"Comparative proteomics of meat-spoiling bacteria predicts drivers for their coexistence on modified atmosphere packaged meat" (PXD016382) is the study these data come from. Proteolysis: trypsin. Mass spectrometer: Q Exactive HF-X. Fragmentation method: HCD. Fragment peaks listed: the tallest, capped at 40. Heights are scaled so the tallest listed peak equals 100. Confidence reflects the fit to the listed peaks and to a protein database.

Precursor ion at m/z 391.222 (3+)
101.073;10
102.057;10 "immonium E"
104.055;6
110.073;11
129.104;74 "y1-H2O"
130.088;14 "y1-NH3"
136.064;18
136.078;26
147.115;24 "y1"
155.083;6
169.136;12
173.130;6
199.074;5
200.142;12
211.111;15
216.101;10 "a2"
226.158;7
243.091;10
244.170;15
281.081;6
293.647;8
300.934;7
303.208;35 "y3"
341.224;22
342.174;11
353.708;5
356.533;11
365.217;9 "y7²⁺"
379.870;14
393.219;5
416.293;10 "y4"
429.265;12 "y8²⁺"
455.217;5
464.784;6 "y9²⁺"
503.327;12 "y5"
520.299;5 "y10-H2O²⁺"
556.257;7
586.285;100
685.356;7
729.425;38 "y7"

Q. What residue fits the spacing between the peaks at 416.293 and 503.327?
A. The spacing comes out at 87.034. That corresponds to serine (S), residue mass 87.032.

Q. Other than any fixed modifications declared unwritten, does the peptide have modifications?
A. Nope.

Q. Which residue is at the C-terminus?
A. It is lysine (K).

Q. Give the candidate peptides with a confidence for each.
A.
  NEAKPESLGVK, 0.99

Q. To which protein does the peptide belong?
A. Putative oligopeptide ABC transporter, oligopeptide-binding protein, OppA (BTBSAS_40075, A0A2X0S8U1, Brochothrix thermosphacta), residues 158 to 168 (shared; other genes: 1).